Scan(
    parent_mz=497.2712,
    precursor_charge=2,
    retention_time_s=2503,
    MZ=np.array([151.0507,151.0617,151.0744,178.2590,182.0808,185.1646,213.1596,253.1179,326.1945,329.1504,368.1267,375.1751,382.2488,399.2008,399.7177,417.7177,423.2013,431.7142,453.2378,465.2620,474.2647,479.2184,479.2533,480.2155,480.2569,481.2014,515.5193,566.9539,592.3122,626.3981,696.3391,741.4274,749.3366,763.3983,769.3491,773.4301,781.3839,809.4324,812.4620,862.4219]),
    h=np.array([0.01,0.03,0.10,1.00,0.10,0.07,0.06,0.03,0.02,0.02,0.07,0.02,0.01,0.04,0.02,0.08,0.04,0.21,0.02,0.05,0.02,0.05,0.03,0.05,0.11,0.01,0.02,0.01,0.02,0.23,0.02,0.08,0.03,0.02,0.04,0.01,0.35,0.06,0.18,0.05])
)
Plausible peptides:
1. VIDGRSLAY (prob. 0.99)
Elemental formula: C44H72N12O14
Monoisotopic mass: 992.5291 Da
Precursor mass error: -1.3 ppm
Bond coverage: 4 of 8
Measured neutral mass: 992.528 Da
Annotated peaks: 182.0808 is y1, 185.1646 is a2, 213.1596 is b2, 253.1179 is y2, 453.2378 is y4, 592.3122 is y5-NH3, 741.4274 is b7, 781.3839 is y7, 812.4620 is b8

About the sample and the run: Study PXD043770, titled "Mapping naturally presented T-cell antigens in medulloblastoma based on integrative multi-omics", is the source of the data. The sample was prepared from Homo sapiens. The sample: material: brain tumor tissue; clinical group: medulloblastoma; extract: HLA class I immunoprecipitation (W6/32). Take into account that no protease digestion was applied to these peptides. Peptides were fragmented with CID and the spectra were recorded on Orbitrap Fusion Lumos.